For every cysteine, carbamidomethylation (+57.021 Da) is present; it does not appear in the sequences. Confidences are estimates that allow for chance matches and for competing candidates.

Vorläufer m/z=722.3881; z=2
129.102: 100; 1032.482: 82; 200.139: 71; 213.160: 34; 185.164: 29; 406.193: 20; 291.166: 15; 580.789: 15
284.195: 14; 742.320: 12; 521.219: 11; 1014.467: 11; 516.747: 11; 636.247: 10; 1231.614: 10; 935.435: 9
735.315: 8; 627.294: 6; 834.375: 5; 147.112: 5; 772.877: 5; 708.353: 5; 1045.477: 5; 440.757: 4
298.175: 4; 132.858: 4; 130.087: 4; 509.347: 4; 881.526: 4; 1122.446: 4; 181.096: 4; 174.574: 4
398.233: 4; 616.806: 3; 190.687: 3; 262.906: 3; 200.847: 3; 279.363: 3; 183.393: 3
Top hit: LVAKPTVVDDN[Deamidated]GSK, probability 99%
PTMs: deamidation on N11 | Monoisotopic mass: 1442.7617 Da | Error: -0.0 ppm | Matched intensity: 87% | Bond coverage: 11 of 13 | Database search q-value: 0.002 | Protein's organism: Aspergillus brasiliensis | Observed mass: 1442.762 Da
Ion assignments: 129.102 is y1-H2O, 1032.482 is y10, 200.139 is AK internal, 213.160 is b2, 185.164 is a2, 406.193 is y4, 291.166 is y3, 580.789 is y11^2, 284.195 is b3, 521.219 is y5, 1014.467 is y10-H2O, 516.747 is y10^2, 636.247 is y6, 1231.614 is y12, 935.435 is y9, 735.315 is y7, 627.294 is PTVVDD internal, 834.375 is y8, 147.112 is y1, 298.175 is PTV internal, 130.087 is y1-NH3, 509.347 is b5

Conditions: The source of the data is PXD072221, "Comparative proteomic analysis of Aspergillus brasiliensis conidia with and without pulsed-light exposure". Sample organism: Aspergillus brasiliensis CBS 101740. Experimental condition: strain: CBS 101740; material: conidia; treatment: untreated control; dose: 0 J/cm2. Protease used: trypsin. Instrument | Q Exactive HF.